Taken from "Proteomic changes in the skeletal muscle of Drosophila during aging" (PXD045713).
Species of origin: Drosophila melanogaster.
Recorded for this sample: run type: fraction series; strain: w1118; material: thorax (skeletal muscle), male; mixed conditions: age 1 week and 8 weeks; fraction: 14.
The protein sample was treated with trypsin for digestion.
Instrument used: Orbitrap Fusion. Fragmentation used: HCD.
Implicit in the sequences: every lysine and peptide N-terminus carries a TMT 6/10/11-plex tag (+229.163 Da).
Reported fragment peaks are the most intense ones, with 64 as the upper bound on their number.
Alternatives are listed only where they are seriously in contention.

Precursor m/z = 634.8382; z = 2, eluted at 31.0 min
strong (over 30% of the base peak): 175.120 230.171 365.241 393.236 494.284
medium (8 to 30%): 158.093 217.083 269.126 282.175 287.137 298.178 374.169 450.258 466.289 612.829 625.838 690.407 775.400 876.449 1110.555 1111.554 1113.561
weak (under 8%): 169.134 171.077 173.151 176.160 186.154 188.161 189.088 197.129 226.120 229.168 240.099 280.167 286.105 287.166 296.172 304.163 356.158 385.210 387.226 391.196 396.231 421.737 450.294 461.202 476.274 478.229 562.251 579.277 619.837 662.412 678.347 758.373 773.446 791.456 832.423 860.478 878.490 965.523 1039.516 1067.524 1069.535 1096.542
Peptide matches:
  YTPVTSSER: 0.99
Modified residues: only the fixed ones; Molecular formula: C52[13C]4H90N13[15N]O19; Precursor error: +0.6 ppm; Explained intensity: 74%; Taxon: Drosophila melanogaster; Neutral mass: 1267.662 Da
Fragment ions: 158.093 [y1-NH3], 169.134 [int PV-CO], 171.077 [int TS-H2O], 175.120 [y1], 189.088 [int TS], 197.129 [int PV], 217.083 [int SE], 230.171 [whole tag], 280.167 [int TPV-H2O], 287.137 [y2-NH3], 298.178 [int TPV], 304.163 [y2], 365.241 [a1], 374.169 [y3-NH3], 385.210 [int PVTS], 391.196 [y3], 393.236 [b1], 461.202 [y4-NH3], 466.289 [a2], 476.274 [b2-H2O], 478.229 [y4], 494.284 [b2], 562.251 [y5-NH3], 579.277 [y5], 625.838 [prec-H2O^2], 662.412 [a4], 678.347 [y6], 690.407 [b4], 758.373 [y7-NH3], 773.446 [b5-H2O], 775.400 [y7], 791.456 [b5], 860.478 [b6-H2O], 876.449 [y8], 878.490 [b6], 965.523 [b7]